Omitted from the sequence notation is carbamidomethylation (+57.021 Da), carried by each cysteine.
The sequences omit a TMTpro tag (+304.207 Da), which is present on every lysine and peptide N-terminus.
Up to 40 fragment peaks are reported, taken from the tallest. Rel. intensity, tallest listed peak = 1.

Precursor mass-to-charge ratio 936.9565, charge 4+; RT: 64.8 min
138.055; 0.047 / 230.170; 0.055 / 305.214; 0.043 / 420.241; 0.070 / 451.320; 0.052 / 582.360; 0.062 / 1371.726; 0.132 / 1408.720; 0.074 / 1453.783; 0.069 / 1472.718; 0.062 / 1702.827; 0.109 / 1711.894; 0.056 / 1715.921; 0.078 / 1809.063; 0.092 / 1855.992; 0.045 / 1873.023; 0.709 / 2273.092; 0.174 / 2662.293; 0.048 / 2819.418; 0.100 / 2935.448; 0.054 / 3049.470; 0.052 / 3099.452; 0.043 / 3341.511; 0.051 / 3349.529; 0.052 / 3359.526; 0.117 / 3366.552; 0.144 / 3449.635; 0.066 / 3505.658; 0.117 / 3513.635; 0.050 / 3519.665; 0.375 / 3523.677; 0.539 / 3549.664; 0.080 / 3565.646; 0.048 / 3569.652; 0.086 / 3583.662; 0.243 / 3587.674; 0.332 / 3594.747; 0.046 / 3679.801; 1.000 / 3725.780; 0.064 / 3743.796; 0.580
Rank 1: QM(ox)DDDKDGGIEVDESDEFIREDMK
Est. probability: 0.90
Modifications: oxidation on M2
Molecular formula: C138[13C]21H253N33[15N]6O59S2
Calculated mass: 3743.7964 Da
Mass error: +0.1 ppm
Share of listed intensity explained: 13%
Bonds covered: 6 of 23
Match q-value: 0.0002
Source protein: Stromal interaction molecule 2 (Stim2, A0A8I6A6S4)
Organism: Rattus norvegicus
Measured neutral mass: 3743.797 Da
Residues whose order the peaks leave open: Q1-D4, D5-D7, G8-D13, E14-D16, E17-D22
Interpreted peaks: 305.214 is tag ion | 451.320 is y1 | 582.360 is y2 | 1371.726 is y8 | 1408.720 is b7-CH4SO | 1472.718 is b7 | 1702.827 is y11 | 2273.092 is y17 | 2935.448 is y20 | 3099.452 is b22-CH4SO

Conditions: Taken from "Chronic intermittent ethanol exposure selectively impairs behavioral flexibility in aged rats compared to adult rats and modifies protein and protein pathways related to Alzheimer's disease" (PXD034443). The specimen is from Rattus norvegicus. Digestion of the proteins employed trypsin. The instrument in this experiment was Q Exactive HF.